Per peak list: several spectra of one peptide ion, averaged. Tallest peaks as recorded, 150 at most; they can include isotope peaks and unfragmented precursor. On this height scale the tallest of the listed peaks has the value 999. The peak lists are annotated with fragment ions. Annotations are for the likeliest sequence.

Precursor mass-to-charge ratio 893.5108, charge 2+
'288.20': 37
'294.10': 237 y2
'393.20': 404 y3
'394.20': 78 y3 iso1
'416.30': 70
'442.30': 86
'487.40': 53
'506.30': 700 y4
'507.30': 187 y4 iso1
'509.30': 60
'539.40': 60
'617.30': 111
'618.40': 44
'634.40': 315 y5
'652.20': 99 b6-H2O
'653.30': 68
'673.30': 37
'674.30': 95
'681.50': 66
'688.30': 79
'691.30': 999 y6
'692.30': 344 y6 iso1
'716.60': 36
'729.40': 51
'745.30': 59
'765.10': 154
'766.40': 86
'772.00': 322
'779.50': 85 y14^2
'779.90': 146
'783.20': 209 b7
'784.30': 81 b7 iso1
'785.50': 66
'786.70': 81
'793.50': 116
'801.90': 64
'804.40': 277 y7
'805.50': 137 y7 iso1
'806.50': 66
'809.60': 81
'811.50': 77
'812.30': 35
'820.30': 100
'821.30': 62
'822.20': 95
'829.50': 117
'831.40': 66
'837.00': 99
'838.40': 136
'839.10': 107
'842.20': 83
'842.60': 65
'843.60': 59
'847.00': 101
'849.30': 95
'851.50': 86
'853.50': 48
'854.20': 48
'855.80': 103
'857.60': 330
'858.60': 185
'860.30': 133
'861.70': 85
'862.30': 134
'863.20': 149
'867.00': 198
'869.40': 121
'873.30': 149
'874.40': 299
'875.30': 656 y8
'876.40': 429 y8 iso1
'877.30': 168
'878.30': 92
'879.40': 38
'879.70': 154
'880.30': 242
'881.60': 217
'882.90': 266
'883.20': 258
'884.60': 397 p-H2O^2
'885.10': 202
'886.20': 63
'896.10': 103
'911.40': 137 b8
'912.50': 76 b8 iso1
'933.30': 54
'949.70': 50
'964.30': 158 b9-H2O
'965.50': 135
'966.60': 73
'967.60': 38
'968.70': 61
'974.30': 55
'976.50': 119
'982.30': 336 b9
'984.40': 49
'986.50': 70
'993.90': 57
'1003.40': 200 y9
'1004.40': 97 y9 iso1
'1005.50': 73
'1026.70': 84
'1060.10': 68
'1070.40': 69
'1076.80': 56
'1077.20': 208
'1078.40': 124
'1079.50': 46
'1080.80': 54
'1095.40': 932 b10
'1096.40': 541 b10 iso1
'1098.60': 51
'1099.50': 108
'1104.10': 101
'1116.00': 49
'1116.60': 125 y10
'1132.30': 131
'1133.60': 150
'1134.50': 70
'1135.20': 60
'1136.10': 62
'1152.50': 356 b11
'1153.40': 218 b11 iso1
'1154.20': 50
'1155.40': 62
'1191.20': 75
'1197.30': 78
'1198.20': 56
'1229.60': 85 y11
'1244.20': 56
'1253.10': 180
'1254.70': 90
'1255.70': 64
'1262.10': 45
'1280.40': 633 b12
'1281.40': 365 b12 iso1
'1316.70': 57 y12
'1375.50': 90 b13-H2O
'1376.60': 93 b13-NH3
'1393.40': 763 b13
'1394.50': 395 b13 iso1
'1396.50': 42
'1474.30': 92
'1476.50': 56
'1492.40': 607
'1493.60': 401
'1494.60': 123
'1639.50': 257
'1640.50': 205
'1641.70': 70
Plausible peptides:
  EVQLSLLQALGQLVM(+15.99)K (prob. 99%)
PTMs: oxidation on M15
Molecular formula: C79H140N20O24S
Theoretical neutral mass: 1785.0070 Da
Share of listed intensity explained: 48%
Cleavages seen: 12 of 15

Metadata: Sample species: Rattus norvegicus. Tandem mass spectra were obtained by CID. The fragment scans are low resolution (about ±0.5 m/z).